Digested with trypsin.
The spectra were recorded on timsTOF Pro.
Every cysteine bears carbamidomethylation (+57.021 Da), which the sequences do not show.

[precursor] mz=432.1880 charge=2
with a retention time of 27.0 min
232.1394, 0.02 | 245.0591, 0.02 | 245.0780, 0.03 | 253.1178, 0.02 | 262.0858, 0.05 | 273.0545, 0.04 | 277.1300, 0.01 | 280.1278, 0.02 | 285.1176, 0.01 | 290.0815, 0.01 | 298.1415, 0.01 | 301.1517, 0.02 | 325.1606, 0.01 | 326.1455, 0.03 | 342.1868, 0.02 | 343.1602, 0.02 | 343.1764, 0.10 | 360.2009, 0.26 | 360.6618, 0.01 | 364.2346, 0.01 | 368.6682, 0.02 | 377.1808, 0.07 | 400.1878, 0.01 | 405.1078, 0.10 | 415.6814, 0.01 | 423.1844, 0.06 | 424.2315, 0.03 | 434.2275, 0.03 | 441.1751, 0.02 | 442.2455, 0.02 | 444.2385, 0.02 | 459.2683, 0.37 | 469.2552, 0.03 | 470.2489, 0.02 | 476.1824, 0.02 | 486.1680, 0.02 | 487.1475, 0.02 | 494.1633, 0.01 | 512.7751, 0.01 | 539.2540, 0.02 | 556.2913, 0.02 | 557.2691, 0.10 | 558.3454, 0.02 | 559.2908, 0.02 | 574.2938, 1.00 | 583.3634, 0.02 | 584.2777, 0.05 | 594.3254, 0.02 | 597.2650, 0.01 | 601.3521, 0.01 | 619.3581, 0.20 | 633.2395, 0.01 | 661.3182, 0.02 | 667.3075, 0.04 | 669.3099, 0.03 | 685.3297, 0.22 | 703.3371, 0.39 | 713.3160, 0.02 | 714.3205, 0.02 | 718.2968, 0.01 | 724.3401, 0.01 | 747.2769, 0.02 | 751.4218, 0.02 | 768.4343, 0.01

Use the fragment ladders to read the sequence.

A neutral mass of 862.361 Da follows from the precursor at m/z 432.1880 with charge 2+.

The y-ion series, read from the C-terminus, with a start of 19.018 (water plus a proton):
y2 232.1394: +213.1216 = a gap (could be G + R, or N + V, in either order)
y3 360.2009: +128.0615 = Q
y4 459.2683: +99.0674 = V
y5 574.2938: +115.0255 = D
y6 703.3371: +129.0433 = E
From the end of the y ladder to the whole peptide (MH+): 160.03 = C(+57.02)

b ladder from the N-terminus, baseline proton = 1.007:
b2 290.0815: +289.0742 = a gap (could be C(+57.02) + E, in either order)
b3 405.1078: +115.0263 = D

Putting the steps together: CEDVQ[213.1216]. This is not a full sequence.

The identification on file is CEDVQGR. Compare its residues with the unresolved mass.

The gap of 213.1216 is GR, calculated 213.123.
Total: 862.360 Da calculated, 862.361 Da from the precursor.

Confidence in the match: 99%
Fragment assignments: 232.1394 = y2 | 245.0780 = internal-ED | 262.0858 = a2 | 290.0815 = b2 | 342.1868 = y3-18 | 343.1602 = internal-DVQ | 343.1764 = y3-17 | 360.2009 = y3 | 405.1078 = b3 | 423.1844 = prec-18(2+) | 442.2455 = y4-17 | 459.2683 = y4 | 486.1680 = b4-18 | 556.2913 = y5-18 | 557.2691 = y5-17 | 574.2938 = y5 | 685.3297 = y6-18 | 703.3371 = y6